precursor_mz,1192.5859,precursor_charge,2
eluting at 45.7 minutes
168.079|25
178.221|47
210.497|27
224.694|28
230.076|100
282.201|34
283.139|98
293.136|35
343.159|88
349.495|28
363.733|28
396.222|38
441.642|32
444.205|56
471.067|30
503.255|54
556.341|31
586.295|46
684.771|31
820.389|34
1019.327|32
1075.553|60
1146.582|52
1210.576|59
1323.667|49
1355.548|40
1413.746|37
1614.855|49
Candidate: NDLTFDELLLAFDKVM[+15.9949]NNQK
How sure: probable, 90%
Elemental formula: C105H166N26O35S | Monoisotopic mass: 2383.1730 Da | Error: -6.6 ppm | Share of listed intensity explained: 44% | Bond coverage: 6 of 19 | Species: Flavobacterium johnsoniae | Observed mass: 2383.157 Da | Order not fixed by the main ion series: N1-D2, F5-L9, A11-M16, N17-K20
Peak assignments:
230.08	b2
343.16	b3
444.21	b4
503.26	y4
586.30	y5-CH4SO
1075.55	y9-CH4SO
1146.58	y10-CH4SO
1210.58	y10
1323.67	y11

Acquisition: The material is from Flavobacterium johnsoniae UW101. Sample conditions: strain: UW101; material: soluble fraction; extract: SDS-PAGE gel bands, trypsin digest. The digest was prepared with trypsin. Instrument = Orbitrap Fusion Lumos.